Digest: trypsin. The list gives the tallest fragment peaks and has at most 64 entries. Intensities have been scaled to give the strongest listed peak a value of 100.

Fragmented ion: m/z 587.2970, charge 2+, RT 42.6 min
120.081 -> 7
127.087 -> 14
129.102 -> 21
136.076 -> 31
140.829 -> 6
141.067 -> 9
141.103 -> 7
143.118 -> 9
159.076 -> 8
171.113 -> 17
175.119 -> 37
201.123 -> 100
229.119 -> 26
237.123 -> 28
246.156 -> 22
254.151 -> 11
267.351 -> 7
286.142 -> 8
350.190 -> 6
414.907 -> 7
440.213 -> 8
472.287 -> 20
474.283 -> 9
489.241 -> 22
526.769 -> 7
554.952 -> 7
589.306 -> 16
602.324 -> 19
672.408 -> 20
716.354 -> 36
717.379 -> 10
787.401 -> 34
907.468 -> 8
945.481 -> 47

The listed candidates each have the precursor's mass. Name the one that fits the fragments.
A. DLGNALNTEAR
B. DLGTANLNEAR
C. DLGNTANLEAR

B, i.e. DLGTANLNEAR. How many b and y ions does each candidate match? 5 for A, 8 for B and 6 for C.

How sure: 99%
Ion assignments:
- 141.067: int(GT-H2O)
- 143.118: int(LG-CO)
- 159.076: int(GT)
- 171.113: int(LG)
- 175.119: y1
- 201.123: a2
- 229.119: b2
- 246.156: y2
- 286.142: b3
- 440.213: b5-H2O
- 489.241: y4
- 602.324: y5
- 787.401: y7
- 945.481: y9